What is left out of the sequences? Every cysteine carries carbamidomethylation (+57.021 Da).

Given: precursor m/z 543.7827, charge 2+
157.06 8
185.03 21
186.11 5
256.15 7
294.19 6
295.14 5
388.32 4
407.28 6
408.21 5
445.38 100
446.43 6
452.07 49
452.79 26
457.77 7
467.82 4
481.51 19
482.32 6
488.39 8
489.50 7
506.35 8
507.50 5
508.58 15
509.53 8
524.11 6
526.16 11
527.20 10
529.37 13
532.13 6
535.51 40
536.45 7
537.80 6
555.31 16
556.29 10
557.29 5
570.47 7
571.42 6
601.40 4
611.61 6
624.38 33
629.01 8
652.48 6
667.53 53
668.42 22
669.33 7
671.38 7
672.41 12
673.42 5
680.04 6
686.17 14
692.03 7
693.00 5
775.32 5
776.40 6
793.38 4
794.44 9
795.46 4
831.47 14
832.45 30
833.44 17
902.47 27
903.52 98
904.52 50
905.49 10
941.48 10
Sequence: ALACTYLFK
Match probability: 0.99
Calculated monoisotopic mass: 1085.5580 Da
Intensity explained: 18%
Precursor neutral mass: 1085.551 Da
Residues whose order the peaks leave open: F8-K9
Annotated peaks:
a2	157.06
b2	185.03
b3	256.15
y2	294.19
y3	407.28
y7^2	452.07
y8^2	508.58
y4	570.47
y5	671.38
b7-H2O	775.32
b7	793.38
y6	831.47
y7	902.47

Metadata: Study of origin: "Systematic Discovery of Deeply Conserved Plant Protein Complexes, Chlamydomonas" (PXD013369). The sample material stems from Chlamydomonas reinhardtii. Experimental condition: run type: fraction series; strain: UTEX 2337 (cell wall-less); material: whole cells; extract: nuclear extract (CelLytic PN kit); method: size exclusion fractionation (BioSep-SEC-s4000), Orbitrap Fusion; fraction: 34. The digesting enzyme was trypsin. The fragment scans are low resolution (about ±0.5 m/z).